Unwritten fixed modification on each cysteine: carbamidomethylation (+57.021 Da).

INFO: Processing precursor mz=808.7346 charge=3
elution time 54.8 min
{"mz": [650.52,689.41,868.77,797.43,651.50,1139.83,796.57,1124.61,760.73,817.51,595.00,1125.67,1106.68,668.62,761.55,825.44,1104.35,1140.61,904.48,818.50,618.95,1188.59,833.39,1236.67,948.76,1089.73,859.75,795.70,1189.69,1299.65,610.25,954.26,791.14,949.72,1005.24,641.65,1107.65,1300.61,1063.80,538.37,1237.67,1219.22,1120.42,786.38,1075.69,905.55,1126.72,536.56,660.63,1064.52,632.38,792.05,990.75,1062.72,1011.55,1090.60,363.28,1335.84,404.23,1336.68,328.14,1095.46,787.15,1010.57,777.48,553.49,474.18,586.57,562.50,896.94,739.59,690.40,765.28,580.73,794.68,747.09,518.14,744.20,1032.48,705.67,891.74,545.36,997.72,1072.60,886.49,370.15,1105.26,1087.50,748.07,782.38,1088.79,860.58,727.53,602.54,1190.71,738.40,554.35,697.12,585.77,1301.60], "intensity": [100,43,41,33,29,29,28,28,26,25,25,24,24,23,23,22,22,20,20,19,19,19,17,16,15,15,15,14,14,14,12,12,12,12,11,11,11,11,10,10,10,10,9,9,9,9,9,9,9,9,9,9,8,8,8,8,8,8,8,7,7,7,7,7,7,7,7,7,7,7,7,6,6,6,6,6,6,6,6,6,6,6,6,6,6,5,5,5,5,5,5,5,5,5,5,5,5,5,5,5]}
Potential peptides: {"GQIFRPDNFIFGQSGAGNNWAK": "high, 99%"}
Modifications: none | Molecular formula: C110H158N32O31 | Bond coverage: 15 of 21 | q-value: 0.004 | Organism: Trypanosoma brucei
Peaks accounted for: 404.23 (y3) | 632.38 (y5) | 689.41 (y6) | 817.51 (y8) | 904.48 (y9) | 1032.48 (y10) | 1089.73 (y11) | 545.36 (y11^2) | 1236.67 (y12) | 618.95 (y12^2) | 1063.80 (y19^2) | 1120.42 (y20^2) | 602.54 (b5) | 1075.69 (b9) | 538.37 (b9^2) | 1188.59 (b10) | 595.00 (b10^2) | 1335.84 (b11) | 668.62 (b11^2) | 697.12 (b12^2) | 868.77 (b16^2) | 896.94 (b17^2) | 954.26 (b18^2) | 1104.35 (b20^2) | 1139.83 (b21^2) | 886.49 (y9-H2O) | 1072.60 (y11-NH3) | 795.70 (b14-H2O^2) | 690.40 (y6 M+1) | 905.55 (y9 M+1) | 1090.60 (y11 M+1) | 1189.69 (b10 M+1) | 1237.67 (y12 M+1) | 1336.68 (b11 M+1)

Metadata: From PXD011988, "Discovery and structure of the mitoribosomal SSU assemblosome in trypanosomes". Source organism: Trypanosoma brucei brucei TREU927. Affinity-purified small subunit assembly intermediate of the Trypanosoma brucei mitochondrial ribosome was analysed by LC-MS/MS to inventory mitoribosomal proteins and maturation factors. The inventory supported a cryo-EM structure. No comparison groups are designed. Conditions of this sample: strain: TREU927; material: affinity-purified mitoribosomal small subunit assembly intermediate. Digestion protease: trypsin. Recorded on LTQ Orbitrap Elite. Fragment m/z values are accurate only to about 0.5.